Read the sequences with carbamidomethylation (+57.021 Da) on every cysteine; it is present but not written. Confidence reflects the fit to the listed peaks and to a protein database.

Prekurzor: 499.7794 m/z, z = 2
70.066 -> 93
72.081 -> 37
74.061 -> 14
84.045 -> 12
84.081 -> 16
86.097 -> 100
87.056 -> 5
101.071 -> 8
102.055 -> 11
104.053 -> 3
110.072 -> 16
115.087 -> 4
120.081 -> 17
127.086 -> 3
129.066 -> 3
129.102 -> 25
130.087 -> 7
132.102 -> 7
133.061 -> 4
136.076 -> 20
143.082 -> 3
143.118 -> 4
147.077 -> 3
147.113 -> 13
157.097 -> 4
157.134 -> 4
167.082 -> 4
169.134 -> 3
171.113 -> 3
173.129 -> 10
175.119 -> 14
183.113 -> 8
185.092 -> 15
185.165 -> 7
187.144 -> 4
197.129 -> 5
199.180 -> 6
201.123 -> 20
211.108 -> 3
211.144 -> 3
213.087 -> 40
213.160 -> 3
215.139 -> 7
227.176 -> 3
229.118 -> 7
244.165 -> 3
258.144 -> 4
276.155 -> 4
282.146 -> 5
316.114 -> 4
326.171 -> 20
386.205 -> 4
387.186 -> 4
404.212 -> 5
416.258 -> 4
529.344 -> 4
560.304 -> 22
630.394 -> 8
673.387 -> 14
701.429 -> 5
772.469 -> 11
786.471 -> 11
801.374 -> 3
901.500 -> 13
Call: PDLLGVQEK, probability 99%
Formula: C44H75N11O15 | Calculated mass: 997.5444 Da | Precursor mass error: -0.2 ppm | Species: Giardia intestinalis | Order not fixed by the main ion series: G5-V6
Fragment assignments:
  147.113 y1 +K
  276.155 y2 +E
  404.212 y3 +Q
  560.304 y5 +GV
  673.387 y6 +L
  786.471 y7 +L
  901.500 y8 +D
  213.087 b2 +PD
  326.171 b3 +L
  129.102 y1-H2O
  130.087 y1-NH3
  258.144 y2-H2O
  386.205 y3-H2O
  387.186 y3-NH3
  185.092 a2
  143.118 int. LG-CO
  157.097 int. GV
  171.113 int. LG
  199.180 int. LL-CO
  201.123 int. DL-CO
  227.176 int. LL
  229.118 int. DL
  70.066 imm(P)
  72.081 imm(V)
  84.045 imm(E-H2O)
  84.081 imm(K-NH3)
  86.097 imm(L/I)
  101.071 imm(Q)
  102.055 imm(E)

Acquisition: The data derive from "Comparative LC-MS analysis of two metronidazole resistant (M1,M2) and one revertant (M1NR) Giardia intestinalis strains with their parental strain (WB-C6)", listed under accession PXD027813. This one is from Giardia lamblia ATCC 50803. Sample conditions: material: trophozoite cells; medium: TYI-S-33; strain: WB-C6; genotype: parental, metronidazole sensitive. The digesting enzyme was trypsin. Peptides were fragmented with HCD and the spectra were recorded on Q Exactive Plus.